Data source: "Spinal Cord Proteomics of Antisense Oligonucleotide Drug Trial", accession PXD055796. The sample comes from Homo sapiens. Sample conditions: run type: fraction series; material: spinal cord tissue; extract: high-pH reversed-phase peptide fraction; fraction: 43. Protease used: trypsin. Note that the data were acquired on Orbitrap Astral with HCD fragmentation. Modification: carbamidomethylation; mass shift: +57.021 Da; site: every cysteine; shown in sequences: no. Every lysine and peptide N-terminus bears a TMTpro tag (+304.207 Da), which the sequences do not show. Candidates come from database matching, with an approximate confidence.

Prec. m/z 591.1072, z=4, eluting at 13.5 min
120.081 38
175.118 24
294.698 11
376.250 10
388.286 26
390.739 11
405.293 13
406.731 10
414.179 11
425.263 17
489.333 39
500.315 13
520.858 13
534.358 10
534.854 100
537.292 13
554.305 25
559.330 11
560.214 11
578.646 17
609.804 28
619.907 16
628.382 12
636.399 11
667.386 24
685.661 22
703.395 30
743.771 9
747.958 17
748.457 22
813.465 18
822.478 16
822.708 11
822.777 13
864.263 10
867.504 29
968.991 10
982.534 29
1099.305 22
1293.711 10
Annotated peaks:
ion	m/z
y1+	175.118
y3+	425.263
y4+	554.305
y5+	667.386
y6++	390.739
y7+	867.504
y8+	982.534
y11+	1293.711
b1+	376.250
b2+	489.333
b3+	636.399
b4++	534.854
b8++	747.958
F immonium	120.081
b8++ iso1	748.457
Peptide candidates: {"ALFKPTIDSIIEHLR": "very high"}
Formula: C97[13C]14H183N23[15N]4O28; Share of listed intensity explained: 52%; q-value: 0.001; Taxon: Homo sapiens; Specificity: one end was not made by the enzyme